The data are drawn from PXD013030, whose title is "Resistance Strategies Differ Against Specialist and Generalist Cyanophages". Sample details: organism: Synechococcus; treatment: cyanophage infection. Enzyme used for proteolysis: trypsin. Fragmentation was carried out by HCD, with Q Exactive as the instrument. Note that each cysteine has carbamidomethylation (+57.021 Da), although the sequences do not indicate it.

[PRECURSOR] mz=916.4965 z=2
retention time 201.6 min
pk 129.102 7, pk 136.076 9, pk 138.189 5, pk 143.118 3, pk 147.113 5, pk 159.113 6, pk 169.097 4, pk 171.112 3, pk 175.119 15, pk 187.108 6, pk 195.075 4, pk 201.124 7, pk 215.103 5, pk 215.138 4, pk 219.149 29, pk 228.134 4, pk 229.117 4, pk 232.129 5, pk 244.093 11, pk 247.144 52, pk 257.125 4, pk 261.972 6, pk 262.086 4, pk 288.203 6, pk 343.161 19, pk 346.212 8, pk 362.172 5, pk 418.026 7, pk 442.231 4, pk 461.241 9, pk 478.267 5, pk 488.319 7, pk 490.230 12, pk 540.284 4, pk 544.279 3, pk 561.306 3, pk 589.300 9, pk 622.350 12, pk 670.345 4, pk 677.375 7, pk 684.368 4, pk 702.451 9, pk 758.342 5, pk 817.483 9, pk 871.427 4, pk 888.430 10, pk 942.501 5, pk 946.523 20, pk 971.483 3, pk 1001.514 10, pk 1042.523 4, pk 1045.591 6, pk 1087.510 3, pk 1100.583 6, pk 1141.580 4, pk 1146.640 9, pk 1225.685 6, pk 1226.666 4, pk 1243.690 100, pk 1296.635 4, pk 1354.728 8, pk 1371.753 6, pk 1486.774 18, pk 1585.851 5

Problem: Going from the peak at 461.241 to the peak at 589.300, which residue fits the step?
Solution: That is a gap of 128.059, so it matches glutamine (Q) (residue mass 128.059).

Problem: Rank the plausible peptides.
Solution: VFVDQPTVEDTISILR (almost certain, 99%)

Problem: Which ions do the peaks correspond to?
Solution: 1243.690 = y11; 247.144 = b2; 219.149 = a2; 946.523 = y8; 343.161 = int VDQ; 1486.774 = y13; 175.119 = y1; 622.350 = y11^2; 490.230 = int FVDQ; 244.093 = int DQ; 702.451 = y6; 461.241 = b4; 817.483 = y7; 1146.640 = y10; 589.300 = b5; 346.212 = b3; 1354.728 = y12-NH3; 488.319 = y4; 201.124 = int TV; 677.375 = y12-H2O^2; 288.203 = y2; 1045.591 = y9; 187.108 = int VD-CO; 1225.685 = y11-H2O; 1371.753 = y12; 215.103 = int VD; 362.172 = int FVD; 1585.851 = y14; 215.138 = int TI; 1226.666 = y11-NH3; 229.117 = int VE; 561.306 = a5

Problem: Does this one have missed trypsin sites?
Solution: It has none.